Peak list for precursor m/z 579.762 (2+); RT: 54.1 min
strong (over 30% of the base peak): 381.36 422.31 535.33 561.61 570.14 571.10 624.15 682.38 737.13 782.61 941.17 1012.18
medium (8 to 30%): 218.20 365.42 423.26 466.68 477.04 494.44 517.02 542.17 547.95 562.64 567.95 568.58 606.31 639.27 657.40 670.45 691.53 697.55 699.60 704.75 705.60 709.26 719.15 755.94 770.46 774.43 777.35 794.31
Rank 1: (-17.03)-QDSYM(+15.99)LGFAK, probability 99%
Calculated mass: 1157.5063 Da | Intensity explained: 63% | Observed mass: 1157.509 Da | Order not shown by the fragments: Q1-D2, S3-Y4
Peak assignments:
y2 +AK: 218.20
y3 +F: 365.42
y4 +G: 422.31
y5 +L: 535.33
y6 +M(+15.99): 682.38
y8^2 +SY: 466.68
b4: 477.04
b5 +M(+15.99): 624.15
b6 +L: 737.13
b7 +G: 794.31
b8 +F: 941.17
b9 +A: 1012.18
b5-H2O: 606.31
b6-H2O: 719.15
b7-NH3: 777.35
a6: 709.26
precursor-H2O^2: 571.10
y4 iso1: 423.26

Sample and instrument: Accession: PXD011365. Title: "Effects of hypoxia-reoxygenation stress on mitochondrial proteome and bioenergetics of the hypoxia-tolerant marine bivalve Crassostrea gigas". The material is from Magallana gigas. The sample: material: gill mitochondria. The protease here was trypsin. Fragmentation was carried out by CID. The fragment scans are low resolution (about ±0.5 m/z).